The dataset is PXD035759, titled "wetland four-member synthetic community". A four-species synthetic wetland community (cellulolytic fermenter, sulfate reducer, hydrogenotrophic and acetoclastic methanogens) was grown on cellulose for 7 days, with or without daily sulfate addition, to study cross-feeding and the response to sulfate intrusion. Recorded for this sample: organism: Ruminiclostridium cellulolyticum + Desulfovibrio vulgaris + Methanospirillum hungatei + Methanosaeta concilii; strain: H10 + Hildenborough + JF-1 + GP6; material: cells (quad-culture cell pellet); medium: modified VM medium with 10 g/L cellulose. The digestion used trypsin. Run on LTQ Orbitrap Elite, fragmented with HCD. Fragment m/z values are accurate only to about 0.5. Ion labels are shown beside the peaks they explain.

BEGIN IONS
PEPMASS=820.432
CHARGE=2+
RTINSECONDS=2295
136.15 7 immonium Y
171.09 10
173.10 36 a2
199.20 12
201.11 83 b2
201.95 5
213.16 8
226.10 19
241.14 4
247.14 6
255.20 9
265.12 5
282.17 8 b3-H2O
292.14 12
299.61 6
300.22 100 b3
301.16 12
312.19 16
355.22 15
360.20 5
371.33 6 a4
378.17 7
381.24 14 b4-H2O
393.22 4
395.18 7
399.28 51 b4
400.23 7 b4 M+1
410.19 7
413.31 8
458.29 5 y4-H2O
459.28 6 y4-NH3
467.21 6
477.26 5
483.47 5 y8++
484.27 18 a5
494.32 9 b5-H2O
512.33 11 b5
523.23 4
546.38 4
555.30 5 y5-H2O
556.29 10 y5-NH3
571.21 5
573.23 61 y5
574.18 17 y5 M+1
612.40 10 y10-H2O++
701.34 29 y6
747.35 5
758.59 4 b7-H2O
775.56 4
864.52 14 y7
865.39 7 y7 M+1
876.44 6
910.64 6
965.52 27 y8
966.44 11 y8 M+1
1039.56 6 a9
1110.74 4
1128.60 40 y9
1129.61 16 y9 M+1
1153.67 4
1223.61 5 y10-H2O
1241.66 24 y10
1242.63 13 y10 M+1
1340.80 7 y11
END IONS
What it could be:
  SIVVLYTYKPQEEA, 0.99
Monoisotopic mass: 1638.8505 Da
Source protein: Penicillin-binding protein transpeptidase (Ccel_0478, B8I6G8)
Neutral mass: 1638.849 Da